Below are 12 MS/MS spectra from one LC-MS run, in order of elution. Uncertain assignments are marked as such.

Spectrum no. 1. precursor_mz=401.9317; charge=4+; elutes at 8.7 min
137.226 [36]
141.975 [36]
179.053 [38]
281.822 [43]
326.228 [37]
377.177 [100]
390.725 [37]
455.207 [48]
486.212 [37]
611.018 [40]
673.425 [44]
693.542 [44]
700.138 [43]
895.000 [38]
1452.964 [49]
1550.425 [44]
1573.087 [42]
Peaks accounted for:
ion	m/z
y3+ +SDR	377.18
Proposed peptides:
1. NQDHVAHPSNQSDR - weak

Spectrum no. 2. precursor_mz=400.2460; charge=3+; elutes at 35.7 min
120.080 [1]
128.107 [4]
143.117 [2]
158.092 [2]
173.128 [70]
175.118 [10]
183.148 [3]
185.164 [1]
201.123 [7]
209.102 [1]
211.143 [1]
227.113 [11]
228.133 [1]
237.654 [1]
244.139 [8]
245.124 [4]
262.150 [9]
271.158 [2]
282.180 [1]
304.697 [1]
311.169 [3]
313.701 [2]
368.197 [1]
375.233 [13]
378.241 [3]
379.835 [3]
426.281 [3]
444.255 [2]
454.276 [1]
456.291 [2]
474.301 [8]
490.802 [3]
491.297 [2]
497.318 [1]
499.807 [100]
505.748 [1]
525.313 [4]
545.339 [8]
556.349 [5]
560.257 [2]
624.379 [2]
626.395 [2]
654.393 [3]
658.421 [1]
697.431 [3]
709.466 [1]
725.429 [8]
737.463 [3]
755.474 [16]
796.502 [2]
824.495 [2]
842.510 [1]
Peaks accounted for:
ion	m/z
y1+ +R	175.12
y2+ +S	262.15
y3+ +I	375.23
y4+ +V	474.30
y4++	237.65
y5+ +A	545.34
y6+ +I	658.42
y7+ +P	755.47
y7++	378.24
y8++ +R	456.29
y9++ +S	499.81
y10++ +I	556.35
b2+ +SI	201.12
b4+ +SR	444.26
b5++ +P	271.16
b6+ +I	654.39
b7+ +A	725.43
b8+ +V	824.50
y1-NH3+	158.09
y2-H2O+	244.14
y2-NH3+	245.12
y7-H2O+	737.46
y9-H2O++	490.80
y9-NH3++	491.30
a2+	173.13
a6+	626.40
a7+	697.43
a8+	796.50
internal PI-CO	183.15
internal PI	211.14
internal PIA	282.18
internal ISRP	454.28
Proposed peptides:
1. SISRPIAVISR - very strong

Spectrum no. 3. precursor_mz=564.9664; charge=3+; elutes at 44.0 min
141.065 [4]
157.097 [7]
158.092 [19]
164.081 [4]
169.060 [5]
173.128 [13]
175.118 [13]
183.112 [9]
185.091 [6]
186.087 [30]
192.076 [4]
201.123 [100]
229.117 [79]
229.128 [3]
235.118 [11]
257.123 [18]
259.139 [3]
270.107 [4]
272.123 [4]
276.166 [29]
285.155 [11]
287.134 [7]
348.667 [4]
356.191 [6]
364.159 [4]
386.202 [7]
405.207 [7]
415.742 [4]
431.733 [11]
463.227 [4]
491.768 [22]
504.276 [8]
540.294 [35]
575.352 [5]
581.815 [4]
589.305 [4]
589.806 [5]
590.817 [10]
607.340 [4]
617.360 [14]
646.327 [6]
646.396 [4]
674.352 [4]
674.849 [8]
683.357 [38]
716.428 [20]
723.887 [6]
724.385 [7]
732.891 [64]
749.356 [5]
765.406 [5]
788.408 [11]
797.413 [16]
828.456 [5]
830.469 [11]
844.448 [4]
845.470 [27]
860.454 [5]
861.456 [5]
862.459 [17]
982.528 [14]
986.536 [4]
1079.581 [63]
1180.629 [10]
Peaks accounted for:
ion	m/z
y1+ +R	175.12
y2+ +T	276.17
y3+ +E	405.21
y4+ +V	504.28
y5+ +L	617.36
y6+ +V	716.43
y7+ +E	845.47
y8+ +H	982.53
y8++	491.77
y9+ +P	1079.58
y9++	540.29
y10+ +T	1180.63
y10++	590.82
y12++ +GQ	683.36
y13++ +V	732.89
y14++ +E	797.41
b2+ +VE	229.12
y1-NH3+	158.09
y2-NH3+	259.14
y10-H2O++	581.82
y11-NH3++	646.33
y12-H2O++	674.35
y12-NH3++	674.85
y13-H2O++	723.89
y13-NH3++	724.39
y14-H2O++	788.41
a2+	201.12
internal VG	157.10
internal GQ	186.09
internal PH	235.12
internal VGQ	285.16
internal GQT	287.13
internal PHE	364.16
internal VGQT	386.20
internal PHEV	463.23
Proposed peptides:
1. VEVGQTPHEVLVETR - very strong

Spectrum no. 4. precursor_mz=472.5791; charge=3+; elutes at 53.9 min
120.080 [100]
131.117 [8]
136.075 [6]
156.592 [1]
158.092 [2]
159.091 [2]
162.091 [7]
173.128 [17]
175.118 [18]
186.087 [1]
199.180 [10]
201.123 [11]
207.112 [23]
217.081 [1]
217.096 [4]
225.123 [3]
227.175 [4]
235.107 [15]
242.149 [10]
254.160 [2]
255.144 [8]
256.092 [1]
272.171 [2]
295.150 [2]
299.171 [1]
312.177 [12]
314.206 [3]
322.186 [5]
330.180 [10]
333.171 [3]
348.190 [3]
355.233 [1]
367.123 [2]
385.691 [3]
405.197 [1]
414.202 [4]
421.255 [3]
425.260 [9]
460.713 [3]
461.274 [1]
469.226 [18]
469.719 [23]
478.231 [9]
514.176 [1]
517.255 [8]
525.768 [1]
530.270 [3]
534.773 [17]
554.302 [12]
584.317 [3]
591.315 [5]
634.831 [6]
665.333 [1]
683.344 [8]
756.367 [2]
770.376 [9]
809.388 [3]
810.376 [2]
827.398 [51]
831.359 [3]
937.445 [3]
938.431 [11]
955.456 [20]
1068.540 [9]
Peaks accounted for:
ion	m/z
y1+ +R	175.12
y2+ +H	312.18
y2++	156.59
y3+ +I	425.26
y4+ +E	554.30
y5+ +E	683.34
y6+ +S	770.38
y6++	385.69
y7+ +G	827.40
y7++	414.20
y8+ +Q	955.46
y8++	478.23
y9+ +L	1068.54
y9++	534.77
y10++ +I	591.32
y11++ +S	634.83
b2+ +FS	235.11
b3+ +I	348.19
b4+ +L	461.27
y1-NH3+	158.09
y2-NH3+	295.15
y5-H2O+	665.33
y5-H2O++	333.17
y7-H2O+	809.39
y7-NH3+	810.38
y7-H2O++	405.20
y8-H2O+	937.45
y8-NH3+	938.43
y8-H2O++	469.23
y8-NH3++	469.72
y9-H2O++	525.77
b2-H2O+	217.10
b3-H2O+	330.18
a2+	207.11
internal SI-CO	173.13
internal QG	186.09
internal IL-CO	199.18
internal SI	201.12
internal SE	217.08
internal IL	227.18
internal LQ	242.15
internal LQG	299.17
internal SIL	314.21
internal ILQ	355.23
immonium F	120.08
Proposed peptides:
1. FSILQGSEEIHR - very strong

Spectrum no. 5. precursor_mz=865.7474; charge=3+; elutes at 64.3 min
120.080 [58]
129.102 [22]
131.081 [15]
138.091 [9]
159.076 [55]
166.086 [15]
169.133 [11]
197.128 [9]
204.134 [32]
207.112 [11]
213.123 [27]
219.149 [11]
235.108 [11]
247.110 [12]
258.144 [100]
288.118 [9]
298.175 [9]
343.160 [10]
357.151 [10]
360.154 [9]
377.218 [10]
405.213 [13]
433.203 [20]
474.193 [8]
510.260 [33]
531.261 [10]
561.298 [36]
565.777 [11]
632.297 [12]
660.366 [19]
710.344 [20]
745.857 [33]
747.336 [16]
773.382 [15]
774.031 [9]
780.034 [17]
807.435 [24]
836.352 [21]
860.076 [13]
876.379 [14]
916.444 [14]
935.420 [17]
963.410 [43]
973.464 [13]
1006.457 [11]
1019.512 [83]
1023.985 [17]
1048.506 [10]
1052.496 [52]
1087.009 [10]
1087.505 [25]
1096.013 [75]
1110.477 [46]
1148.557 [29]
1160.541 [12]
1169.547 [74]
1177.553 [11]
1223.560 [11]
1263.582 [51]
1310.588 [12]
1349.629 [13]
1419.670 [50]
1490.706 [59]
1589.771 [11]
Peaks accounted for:
ion	m/z
y2+ +GK	204.13
y4+ +ND	433.20
y5+ +K	561.30
y6+ +V	660.37
y7+ +F	807.44
y9+ +PD	1019.51
y9++	510.26
y10+ +E	1148.56
y11+ +D	1263.58
y11++	632.30
y13+ +GV	1419.67
y13++	710.34
y14+ +A	1490.71
y14++	745.86
y15+ +V	1589.77
y17++ +NQ	916.44
y18++ +N	973.46
y19++ +T	1023.99
y20++ +G	1052.50
y21++ +S	1096.01
y22++ +F	1169.55
y22+++	780.03
b2+ +TG	159.08
b3+ +V	258.14
b4+ +F	405.21
b10+	1006.46
y1-H2O+	129.10
y10-H2O++	565.78
y21-H2O++	1087.01
y22-H2O++	1160.54
b8-NH3+	747.34
b11-H2O+	1087.51
a2+	131.08
a4+	377.22
p-NH3+++	860.08
internal FS-CO	207.11
internal FS	235.11
internal AGVD	343.16
internal NNQ	357.15
internal PDF	360.15
immonium F	120.08
Proposed peptides:
1. TGVFSGTNNQVAGVDEPDFVKNDGK - very strong

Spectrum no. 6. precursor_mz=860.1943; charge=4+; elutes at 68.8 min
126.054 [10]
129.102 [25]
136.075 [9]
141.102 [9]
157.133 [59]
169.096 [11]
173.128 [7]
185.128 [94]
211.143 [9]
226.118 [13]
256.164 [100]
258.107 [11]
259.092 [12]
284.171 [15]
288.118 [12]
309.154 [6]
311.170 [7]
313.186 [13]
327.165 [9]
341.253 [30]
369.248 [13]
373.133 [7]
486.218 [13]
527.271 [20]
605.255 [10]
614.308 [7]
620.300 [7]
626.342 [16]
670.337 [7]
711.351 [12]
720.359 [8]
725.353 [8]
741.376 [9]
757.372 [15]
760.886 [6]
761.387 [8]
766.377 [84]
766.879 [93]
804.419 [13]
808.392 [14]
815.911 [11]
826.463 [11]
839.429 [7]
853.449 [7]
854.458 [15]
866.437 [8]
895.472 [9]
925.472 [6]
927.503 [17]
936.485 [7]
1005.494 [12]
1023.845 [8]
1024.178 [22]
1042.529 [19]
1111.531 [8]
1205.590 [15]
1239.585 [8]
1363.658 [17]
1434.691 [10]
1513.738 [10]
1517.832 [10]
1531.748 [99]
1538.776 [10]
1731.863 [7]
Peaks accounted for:
ion	m/z
y2+ +HK	284.17
y4+ +GW	527.27
y5+ +V	626.34
y8+ +TTV	927.50
y9+ +D	1042.53
y10+ +Y	1205.59
y12+ +GT	1363.66
y13+ +A	1434.69
y14+ +P	1531.75
y14++	766.38
y15++ +V	815.91
y16+ +T	1731.86
y16++	866.44
y29+++	1023.85
b2+ +IA	185.13
b3+ +A	256.16
b4+ +I	369.25
b8+	741.38
b9+ +L	854.46
b16++	804.42
y1-H2O+	129.10
y14-H2O+	1513.74
y14-H2O++	757.37
b18-H2O++	895.47
a2+	157.13
a4+	341.25
a9+	826.46
internal PA-CO	141.10
internal PA	169.10
internal PQ	226.12
internal EE	259.09
internal AAIG	313.19
internal PAGT	327.17
internal GGEE	373.13
internal PAGTYD	605.26
immonium Y	136.08
y14++ isotope	766.88
y29+++ isotope	1024.18
Proposed peptides:
1. IAAIGGEELKPQGSQQVTVPAGTYDTTVVGWHK - very strong

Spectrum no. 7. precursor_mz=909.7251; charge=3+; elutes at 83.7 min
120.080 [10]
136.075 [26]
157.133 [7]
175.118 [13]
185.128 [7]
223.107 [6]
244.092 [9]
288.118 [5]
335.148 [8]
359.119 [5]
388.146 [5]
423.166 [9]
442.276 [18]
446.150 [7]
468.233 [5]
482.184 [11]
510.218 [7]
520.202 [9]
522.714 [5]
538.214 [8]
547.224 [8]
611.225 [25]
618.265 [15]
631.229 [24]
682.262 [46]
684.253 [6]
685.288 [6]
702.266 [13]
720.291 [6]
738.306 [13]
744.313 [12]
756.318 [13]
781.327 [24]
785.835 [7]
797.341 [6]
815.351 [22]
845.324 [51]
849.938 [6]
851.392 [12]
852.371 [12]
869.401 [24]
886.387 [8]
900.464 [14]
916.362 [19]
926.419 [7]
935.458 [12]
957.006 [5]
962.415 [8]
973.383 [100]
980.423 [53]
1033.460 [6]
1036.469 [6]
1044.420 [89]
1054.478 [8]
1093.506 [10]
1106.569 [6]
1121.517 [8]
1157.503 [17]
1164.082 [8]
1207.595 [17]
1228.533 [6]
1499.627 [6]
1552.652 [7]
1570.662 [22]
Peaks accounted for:
ion	m/z
y1+ +R	175.12
y2+ +C(+57.02)	335.15
y3+ +M(+15.99)	482.18
y4+ +E	611.23
y5+ +A	682.26
y6+ +Y	845.32
y6++	423.17
y7+ +A	916.36
y8+ +G	973.38
y9+ +A	1044.42
y9++	522.71
y10+ +I	1157.50
y11+ +A	1228.53
b5+	538.21
b7+ +FA	756.32
b8+ +L	869.40
b9+ +G	926.42
b11+ +GA	1054.48
b15+	1499.63
b16+ +A	1570.66
y4-CH4SO+	547.22
y5-CH4SO+	618.27
y6-CH4SO+	781.33
y9-CH4SO+	980.42
y10-CH4SO+	1093.51
b5-H2O+	520.20
b7-H2O+	738.31
b8-H2O+	851.39
b11-H2O+	1036.47
b16-H2O+	1552.65
a5+	510.22
internal AL-CO	157.13
internal AL	185.13
internal DQ	244.09
internal DQD	359.12
internal SDQD	446.15
immonium F	120.08
immonium Y	136.08
Proposed peptides:
1. TSEGYFALGGASDQDAIAGAYAEM(+15.99)C(+57.02)R - very strong

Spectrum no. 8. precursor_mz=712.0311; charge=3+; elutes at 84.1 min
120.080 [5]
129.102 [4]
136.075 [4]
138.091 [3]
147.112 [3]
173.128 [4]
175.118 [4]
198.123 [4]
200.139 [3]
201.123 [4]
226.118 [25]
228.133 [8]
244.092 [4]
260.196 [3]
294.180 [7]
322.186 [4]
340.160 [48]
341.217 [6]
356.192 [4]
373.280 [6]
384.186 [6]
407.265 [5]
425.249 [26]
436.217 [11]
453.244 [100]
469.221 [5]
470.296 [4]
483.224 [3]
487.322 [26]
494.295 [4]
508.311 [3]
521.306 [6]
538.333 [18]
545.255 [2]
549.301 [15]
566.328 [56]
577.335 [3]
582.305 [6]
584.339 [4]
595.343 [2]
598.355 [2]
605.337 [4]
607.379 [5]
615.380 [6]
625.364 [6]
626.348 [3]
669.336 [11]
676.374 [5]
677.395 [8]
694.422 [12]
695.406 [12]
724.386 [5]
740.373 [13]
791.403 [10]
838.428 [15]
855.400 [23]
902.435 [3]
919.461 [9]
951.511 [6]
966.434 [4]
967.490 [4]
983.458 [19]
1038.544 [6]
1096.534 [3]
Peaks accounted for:
ion	m/z
y1+ +R	175.12
y2+ +F	322.19
y3+ +M(+15.99)	469.22
y4+ +I	582.31
y5+ +S	669.34
y6+ +A	740.37
y7+ +D	855.40
y8+ +Q	983.46
y9+ +I	1096.53
y17++	967.49
b2+ +IS	201.12
b5+ +PPV	494.30
b6+ +L	607.38
b10+	1038.54
y5-CH4SO+	605.34
y6-CH4SO+	676.37
y7-CH4SO+	791.40
y8-CH4SO+	919.46
y8-NH3+	966.43
y8-H2O++	483.22
a2+	173.13
immonium F	120.08
Proposed peptides:
1. ISPPVLTSENIQDASIM(+15.99)FR - very strong

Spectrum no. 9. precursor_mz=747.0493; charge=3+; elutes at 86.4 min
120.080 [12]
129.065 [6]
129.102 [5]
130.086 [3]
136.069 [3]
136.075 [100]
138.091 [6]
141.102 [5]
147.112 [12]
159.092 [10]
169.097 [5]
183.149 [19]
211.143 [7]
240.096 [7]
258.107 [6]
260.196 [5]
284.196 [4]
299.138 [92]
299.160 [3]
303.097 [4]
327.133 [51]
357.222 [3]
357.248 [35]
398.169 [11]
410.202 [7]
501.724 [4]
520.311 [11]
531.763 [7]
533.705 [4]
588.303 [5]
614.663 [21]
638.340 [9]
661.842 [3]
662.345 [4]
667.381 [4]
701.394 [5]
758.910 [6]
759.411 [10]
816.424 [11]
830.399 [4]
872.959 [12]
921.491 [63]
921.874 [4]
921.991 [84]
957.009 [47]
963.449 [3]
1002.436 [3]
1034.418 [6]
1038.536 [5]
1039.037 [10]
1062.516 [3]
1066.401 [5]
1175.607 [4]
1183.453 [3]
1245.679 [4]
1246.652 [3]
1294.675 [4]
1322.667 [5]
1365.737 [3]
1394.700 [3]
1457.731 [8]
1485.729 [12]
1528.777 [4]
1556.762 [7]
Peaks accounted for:
ion	m/z
y1+ +K	147.11
y2+ +L	260.20
y3+ +P	357.25
y4+ +Y	520.31
y5+ +F	667.38
y11+	1245.68
y12++ +R	701.39
y13++ +D	758.91
y14++ +D	816.42
y15++ +I	872.96
y16++ +P	921.49
y16+++	614.66
y17++ +A	957.01
y17+++	638.34
y18++ +Y	1038.54
b2+ +YY	327.13
b3+ +A	398.17
y1-H2O+	129.10
y1-NH3+	130.09
a2+	299.14
internal AP-CO	141.10
internal AP	169.10
internal PI-CO	183.15
internal PI	211.14
immonium F	120.08
immonium Y	136.08
y13++ isotope	759.41
y16++ isotope	921.99
y18++ isotope	1039.04
Proposed peptides:
1. YYAPIDDRPGPDVLFYPLK - very strong

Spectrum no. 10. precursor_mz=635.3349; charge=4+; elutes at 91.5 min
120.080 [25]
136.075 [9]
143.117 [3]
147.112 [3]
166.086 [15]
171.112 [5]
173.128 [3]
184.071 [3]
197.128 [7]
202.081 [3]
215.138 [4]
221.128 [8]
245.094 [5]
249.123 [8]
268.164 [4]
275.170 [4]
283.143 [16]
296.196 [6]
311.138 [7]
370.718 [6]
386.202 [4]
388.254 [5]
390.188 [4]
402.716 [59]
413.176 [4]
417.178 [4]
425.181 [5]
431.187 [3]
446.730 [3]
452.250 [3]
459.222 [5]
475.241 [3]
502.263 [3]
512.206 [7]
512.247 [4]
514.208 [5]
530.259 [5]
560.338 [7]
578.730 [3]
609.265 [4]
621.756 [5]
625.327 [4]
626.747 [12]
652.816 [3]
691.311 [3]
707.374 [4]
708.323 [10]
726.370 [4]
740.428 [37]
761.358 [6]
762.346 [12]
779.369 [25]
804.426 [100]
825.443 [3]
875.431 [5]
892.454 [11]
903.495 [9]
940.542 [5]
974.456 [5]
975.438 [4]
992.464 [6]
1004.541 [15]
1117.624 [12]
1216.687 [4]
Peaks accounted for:
ion	m/z
y1+ +K	147.11
y3+ +GA	275.17
y4+ +L	388.25
y6+ +TA	560.34
y7+ +M(+15.99)	707.37
y8+ +P	804.43
y8++	402.72
y9+ +V	903.50
y9++	452.25
y10+ +T	1004.54
y11+ +L	1117.62
y12+ +V	1216.69
b2+ +FY	311.14
b3+ +N	425.18
b5+ +SP	609.27
b7+ +VA	779.37
b8+ +L	892.45
y8-CH4SO+	740.43
y8-CH4SO++	370.72
y10-CH4SO+	940.54
b6-NH3+	691.31
b7-H2O+	761.36
b7-NH3+	762.35
b8-NH3+	875.43
a2+	283.14
internal VA-CO	143.12
internal VA	171.11
internal NS-H2O	184.07
internal PV	197.13
internal NS	202.08
internal LT	215.14
internal PM(+15.99)	245.09
internal PVA	268.16
internal PM(+15.99)TA	417.18
internal PM(+15.99)TAL	530.26
immonium F	120.08
immonium Y	136.08
Proposed peptides:
1. FYNSPVALGSGASAVLTVPM(+15.99)TALGAK - very strong

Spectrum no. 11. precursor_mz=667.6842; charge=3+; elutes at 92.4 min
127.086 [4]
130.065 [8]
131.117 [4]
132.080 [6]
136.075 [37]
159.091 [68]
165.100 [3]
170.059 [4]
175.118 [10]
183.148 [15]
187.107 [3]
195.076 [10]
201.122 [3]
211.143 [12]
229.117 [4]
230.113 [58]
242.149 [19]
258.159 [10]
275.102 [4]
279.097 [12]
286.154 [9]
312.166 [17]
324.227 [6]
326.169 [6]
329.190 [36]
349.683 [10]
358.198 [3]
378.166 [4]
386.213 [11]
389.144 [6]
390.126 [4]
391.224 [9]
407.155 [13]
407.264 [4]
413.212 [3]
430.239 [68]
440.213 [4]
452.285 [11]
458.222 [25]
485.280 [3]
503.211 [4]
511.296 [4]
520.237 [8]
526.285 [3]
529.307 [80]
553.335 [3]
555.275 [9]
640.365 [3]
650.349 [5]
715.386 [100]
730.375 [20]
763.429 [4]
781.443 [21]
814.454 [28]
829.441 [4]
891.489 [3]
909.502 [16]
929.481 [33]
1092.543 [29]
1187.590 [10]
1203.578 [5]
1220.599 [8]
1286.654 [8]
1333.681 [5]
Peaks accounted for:
ion	m/z
y1+ +R	175.12
y3+ +PG	329.19
y3++	165.10
y4+ +T	430.24
y5+ +V	529.31
y6+ +W	715.39
y6++	358.20
y7+ +V	814.45
y8+ +D	929.48
y9+ +Y	1092.54
y10+ +Q	1220.60
y11+ +L	1333.68
b2+ +TQ	230.11
b4+ +VE	458.22
b5+ +P	555.28
b7+ +IL	781.44
b8+ +Q	909.50
b10+ +YD	1187.59
b11+ +V	1286.65
y3-NH3+	312.17
y4-NH3+	413.21
y5-H2O+	511.30
y6-NH3++	349.68
y10-NH3+	1203.58
b4-H2O+	440.21
b6-H2O+	650.35
b7-H2O+	763.43
b8-H2O+	891.49
internal PI-CO	183.15
internal VT	201.12
internal PI	211.14
internal VE	229.12
internal LQ	242.15
internal VW-CO	258.16
internal YD	279.10
internal VW	286.15
internal PIL	324.23
internal VEP	326.17
internal YDV	378.17
internal QYD	407.16
internal PILQ	452.29
internal LQYD	520.24
internal PILQYD	730.38
immonium Y	136.08
immonium W	159.09
Proposed peptides:
1. TQVEPILQYDVWVTPGR - very strong

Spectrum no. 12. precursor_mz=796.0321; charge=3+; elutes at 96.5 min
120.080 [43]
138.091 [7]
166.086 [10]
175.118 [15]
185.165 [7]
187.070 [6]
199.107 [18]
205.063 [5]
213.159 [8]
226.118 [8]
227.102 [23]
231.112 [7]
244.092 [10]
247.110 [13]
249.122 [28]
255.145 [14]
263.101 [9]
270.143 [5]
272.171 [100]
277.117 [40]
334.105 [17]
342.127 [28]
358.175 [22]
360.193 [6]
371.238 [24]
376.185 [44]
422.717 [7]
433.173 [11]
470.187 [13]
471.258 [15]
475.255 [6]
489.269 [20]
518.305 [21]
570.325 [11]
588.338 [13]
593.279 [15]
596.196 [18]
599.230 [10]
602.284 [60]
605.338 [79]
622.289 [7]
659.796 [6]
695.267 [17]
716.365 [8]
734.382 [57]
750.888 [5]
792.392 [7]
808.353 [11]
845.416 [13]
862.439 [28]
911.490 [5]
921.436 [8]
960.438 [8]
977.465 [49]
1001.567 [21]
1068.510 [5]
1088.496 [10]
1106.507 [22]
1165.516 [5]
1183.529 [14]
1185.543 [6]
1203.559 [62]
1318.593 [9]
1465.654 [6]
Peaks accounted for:
ion	m/z
y1+ +R	175.12
y2+ +P	272.17
y3+ +V	371.24
y4+ +F	518.31
y5+ +S	605.34
y6+ +E	734.38
y7+ +Q	862.44
y8+ +D	977.47
y9+ +E	1106.51
y10+ +P	1203.56
y10++	602.28
y11+ +D	1318.59
y11++	659.80
y12+ +F	1465.65
b2+ +EF	277.12
b3+ +V	376.19
b4+ +I	489.27
b5+ +V	588.34
b7+ +M(+15.99)G	792.39
b8+ +E	921.44
b9+ +F	1068.51
b10+ +D	1183.53
y2-NH3+	255.15
y6-H2O+	716.37
y7-NH3+	845.42
y7-H2O++	422.72
y8-NH3+	960.44
y9-H2O+	1088.50
y10-H2O+	1185.54
y10-H2O++	593.28
b3-H2O+	358.18
b4-H2O+	471.26
b5-H2O+	570.33
b10-H2O+	1165.52
a2+	249.12
internal VI-CO	185.17
internal GE	187.07
internal PE-CO	199.11
internal M(+15.99)G	205.06
internal VI	213.16
internal PE	227.10
internal DQ	244.09
internal VM(+15.99)	247.11
internal FD	263.10
internal M(+15.99)GE	334.11
internal DPE	342.13
internal IVM(+15.99)	360.19
internal VM(+15.99)GE	433.17
internal PEDQ	470.19
internal PEDQE	599.23
immonium F	120.08
Proposed peptides:
1. EFVIVM(+15.99)GEFDPEDQESFVPR - very strong

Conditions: The sample derives from Nitrososphaera viennensis EN76. Membranes from ultracentrifugation, DDM extraction, BN-PAGE; AMO band cut and cross-linked in-gel with DSSO, trypsin digestion; nano-LC (UltiMate 3000 RSLC) on Q Exactive HF-X, with or without FAIMS at CV -40/-55/-70 V. Experimental condition: strain: EN76; material: membrane protein complex (ammonia monooxygenase band); treatment: DSSO cross-linking; medium: freshwater medium with ammonium chloride and pyruvate, continuous culture; extract: DDM membrane extract, BN-PAGE band 7. Digestion of the proteins employed trypsin. Dissociation method: HCD.